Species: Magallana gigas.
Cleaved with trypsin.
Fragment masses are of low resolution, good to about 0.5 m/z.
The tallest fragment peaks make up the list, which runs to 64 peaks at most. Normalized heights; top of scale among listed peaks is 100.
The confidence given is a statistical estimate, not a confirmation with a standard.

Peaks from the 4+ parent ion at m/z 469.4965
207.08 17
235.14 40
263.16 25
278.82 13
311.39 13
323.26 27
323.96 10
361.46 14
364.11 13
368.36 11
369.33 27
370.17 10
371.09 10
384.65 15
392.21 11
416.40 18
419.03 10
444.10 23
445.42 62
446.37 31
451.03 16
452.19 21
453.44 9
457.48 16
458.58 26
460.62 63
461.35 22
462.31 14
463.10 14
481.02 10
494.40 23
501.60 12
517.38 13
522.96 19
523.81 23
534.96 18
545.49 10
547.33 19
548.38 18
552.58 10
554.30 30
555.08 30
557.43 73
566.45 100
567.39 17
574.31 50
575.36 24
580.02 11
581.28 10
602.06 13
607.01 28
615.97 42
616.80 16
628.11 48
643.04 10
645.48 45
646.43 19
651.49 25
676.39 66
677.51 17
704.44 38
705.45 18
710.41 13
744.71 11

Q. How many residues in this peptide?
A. The peptide has 16 residues.

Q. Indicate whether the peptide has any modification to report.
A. No, none.

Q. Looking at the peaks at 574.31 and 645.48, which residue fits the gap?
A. Gap: 71.17 | Match: alanine (A) | Residue mass: 71.04

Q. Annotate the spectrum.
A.
y4: 445.42
y5 +E: 574.31
y6 +A: 645.48
y8(2+) +SV: 416.40
y9(2+) +E: 481.02
y10(2+) +F: 554.30
y11(2+) +F: 628.11
b5(2+): 311.39
b8(2+) +FFE: 522.96
b9(2+) +S: 566.45
b10(2+) +V: 615.97
b11(2+) +A: 651.49
b9-18(2+) or y5-17: 557.43
y7 or b13(2+): 744.71
y5 isotope: 575.36
y6 isotope: 646.43

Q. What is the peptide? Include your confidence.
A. HKEPEFFESVAEGLKK - 99%

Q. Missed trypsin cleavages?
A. Missed cleavages: 2; C-terminal to K2 and K15.

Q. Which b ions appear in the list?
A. b5, b8, b9, b10 and b11.

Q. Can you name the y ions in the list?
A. y4, y5, y6, y8, y9, y10 and y11.